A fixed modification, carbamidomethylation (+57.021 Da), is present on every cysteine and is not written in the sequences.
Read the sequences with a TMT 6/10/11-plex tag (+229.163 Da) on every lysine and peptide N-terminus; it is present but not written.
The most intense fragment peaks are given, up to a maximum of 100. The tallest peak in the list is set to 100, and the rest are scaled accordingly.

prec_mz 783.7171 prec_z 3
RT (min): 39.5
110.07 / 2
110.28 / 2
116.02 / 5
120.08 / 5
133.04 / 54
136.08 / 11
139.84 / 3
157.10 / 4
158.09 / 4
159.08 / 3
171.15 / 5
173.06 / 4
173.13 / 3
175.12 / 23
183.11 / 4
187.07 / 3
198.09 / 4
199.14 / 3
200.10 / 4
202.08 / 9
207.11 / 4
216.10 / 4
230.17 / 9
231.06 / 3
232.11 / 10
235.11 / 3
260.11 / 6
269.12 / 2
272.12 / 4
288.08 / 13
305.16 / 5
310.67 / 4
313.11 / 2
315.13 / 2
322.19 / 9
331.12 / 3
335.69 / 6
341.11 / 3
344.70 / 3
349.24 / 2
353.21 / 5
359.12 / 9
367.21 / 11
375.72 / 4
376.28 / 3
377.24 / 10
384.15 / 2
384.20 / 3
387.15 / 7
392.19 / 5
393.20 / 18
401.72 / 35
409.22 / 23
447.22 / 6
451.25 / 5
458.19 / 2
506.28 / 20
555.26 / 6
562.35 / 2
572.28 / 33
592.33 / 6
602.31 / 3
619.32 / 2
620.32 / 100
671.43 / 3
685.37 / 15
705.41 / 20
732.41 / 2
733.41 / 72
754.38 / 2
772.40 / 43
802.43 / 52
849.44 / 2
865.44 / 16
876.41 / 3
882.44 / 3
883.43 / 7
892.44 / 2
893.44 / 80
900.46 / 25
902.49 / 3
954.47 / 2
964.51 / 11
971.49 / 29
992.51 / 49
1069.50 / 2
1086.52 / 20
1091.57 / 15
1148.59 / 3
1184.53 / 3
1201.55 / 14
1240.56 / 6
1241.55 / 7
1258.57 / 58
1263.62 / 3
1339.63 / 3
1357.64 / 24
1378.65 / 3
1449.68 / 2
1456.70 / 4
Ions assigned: 120.08 immonium F, 133.04 immonium C(cam), 136.08 immonium Y, 157.10 int VG, 158.09 y1-NH3, 159.08 int DA-CO, 171.15 int VV-CO, 173.06 int GD, 175.12 y1, 187.07 int DA, 198.09 int QS-H2O, 199.14 int VV, 200.10 int AQ, 207.11 int SF-CO, 216.10 int QS, 230.17 tag ion, 231.06 int DD, 232.11 int CV-CO, 235.11 int SF, 260.11 int CV, 272.12 int VGD, 288.08 int GDD, 305.16 y2-NH3, 315.13 int DAQ, 322.19 y2, 349.24 a1, 359.12 int GDDA, 377.24 b1, 387.15 int VGDD, 392.19 y3-NH3, 409.22 y3, 506.28 b2, 555.26 y4-NH3, 572.28 y4, 592.33 a3, 602.31 b3-H2O, 620.32 b3, 685.37 y5, 705.41 a4, 733.41 b4, 754.38 y6-H2O, 772.40 y6, 865.44 a5, 876.41 b5-NH3, 882.44 y7-H2O, 883.43 y7-NH3, 893.44 b5, 900.46 y7, 954.47 y8-NH3, 964.51 a6, 971.49 y8, 992.51 b6, 1069.50 y9-NH3, 1086.52 y9, 1091.57 b7, 1148.59 b8, 1184.53 y10-NH3, 1201.55 y10, 1240.56 y11-H2O, 1241.55 y11-NH3, 1258.57 y11, 1263.62 b9, 1339.63 y12-H2O, 1357.64 y12, 1378.65 b10, 1449.68 b11, 1456.70 y13
Peptide call: FENICVVGDDAQSIYSFR
P(correct): 0.99
PTMs: only the fixed ones
Formula: C101[13C]4H158N25[15N]O33S
Calculated monoisotopic mass: 2348.1310 Da
Precursor error: -0.6 ppm
Intensity explained: 82%
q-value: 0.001
Residues the ladder does not order: none

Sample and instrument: Taxon: Chryseobacterium sp. P567. Conditions of this sample: strain: WX1; material: cells; time: 24 h; medium: doxycycline degradation medium. Peptides were generated by digestion with trypsin. Acquired on Orbitrap Exploris 480 with HCD.